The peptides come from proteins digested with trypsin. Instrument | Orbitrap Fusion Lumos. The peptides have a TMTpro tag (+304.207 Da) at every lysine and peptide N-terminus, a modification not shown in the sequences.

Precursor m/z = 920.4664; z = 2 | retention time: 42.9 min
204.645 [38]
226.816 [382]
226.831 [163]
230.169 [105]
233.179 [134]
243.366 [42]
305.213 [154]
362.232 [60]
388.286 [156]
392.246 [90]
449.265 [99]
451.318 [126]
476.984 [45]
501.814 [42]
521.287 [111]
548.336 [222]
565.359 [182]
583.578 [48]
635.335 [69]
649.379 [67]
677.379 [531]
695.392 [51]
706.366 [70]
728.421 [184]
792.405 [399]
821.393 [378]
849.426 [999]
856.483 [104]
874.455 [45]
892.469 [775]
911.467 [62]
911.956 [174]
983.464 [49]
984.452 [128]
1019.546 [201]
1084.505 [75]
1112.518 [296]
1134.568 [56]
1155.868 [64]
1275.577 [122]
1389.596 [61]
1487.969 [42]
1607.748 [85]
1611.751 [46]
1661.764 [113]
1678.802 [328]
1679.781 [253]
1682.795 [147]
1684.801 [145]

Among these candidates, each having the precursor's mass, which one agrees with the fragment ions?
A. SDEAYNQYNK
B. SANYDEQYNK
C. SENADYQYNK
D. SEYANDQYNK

SENADYQYNK, listed as C.

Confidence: fairly confident, 90%
Matched peaks:
y1: 451.318
y2: 565.359
y3: 728.421
y4: 856.483
y5: 1019.546
y6: 1134.568
b1: 392.246
b2: 521.287
b3: 635.335
b4: 706.366
b5: 821.393
b6: 984.452
b7: 1112.518
b8: 1275.577
y2-17: 548.336
precursor-18^2: 911.467
precursor-17^2: 911.956
whole tag: 305.213